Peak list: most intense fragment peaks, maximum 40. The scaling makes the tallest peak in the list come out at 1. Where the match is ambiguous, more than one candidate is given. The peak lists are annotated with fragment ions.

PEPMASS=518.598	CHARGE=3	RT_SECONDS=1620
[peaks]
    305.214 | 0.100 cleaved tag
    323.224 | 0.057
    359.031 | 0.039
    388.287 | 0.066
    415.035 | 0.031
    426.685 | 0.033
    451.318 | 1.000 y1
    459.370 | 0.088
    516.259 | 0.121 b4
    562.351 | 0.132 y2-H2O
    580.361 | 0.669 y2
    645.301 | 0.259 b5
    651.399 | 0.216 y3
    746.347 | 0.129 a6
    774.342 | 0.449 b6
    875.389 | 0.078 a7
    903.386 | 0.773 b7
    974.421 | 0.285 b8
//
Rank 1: VREMEEEAEK(tmtpro)
ID confidence: 0.99
Alternative assignments: none close
Modified residues: a TMTpro tag on K10 | Chemical formula: C58[13C]7H109N15[15N]2O24S | Monoisotopic mass: 1552.7728 Da | Observed mass: 1552.772 Da | Stretches of unproven order: V1-M4

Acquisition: Sample from Homo sapiens. The study asks how cancer-associated fibroblasts make EML4-ALK-driven non-small cell lung cancer cells resistant to ALK kinase inhibitors. Cell-type-specific labelling with amino acid precursors (CTAP) was combined with TMTpro 16-plex expression proteomics to compare cancer cells in monoculture and in coculture with fibroblasts, treated with vehicle (DMSO) or an ALK inhibitor, with 4 replicates each. All runs here are high-pH fractions of one multiplexed pool. Sample conditions: run type: fraction series; extract: whole proteome (no phospho-enrichment); tmt channels: vehicle (DMSO) or ALK inhibitor (AL1), monoculture or coculture with fibroblasts, 4 replicates each; fraction: 18. The digest was prepared with trypsin. Instrument of acquisition: Q Exactive.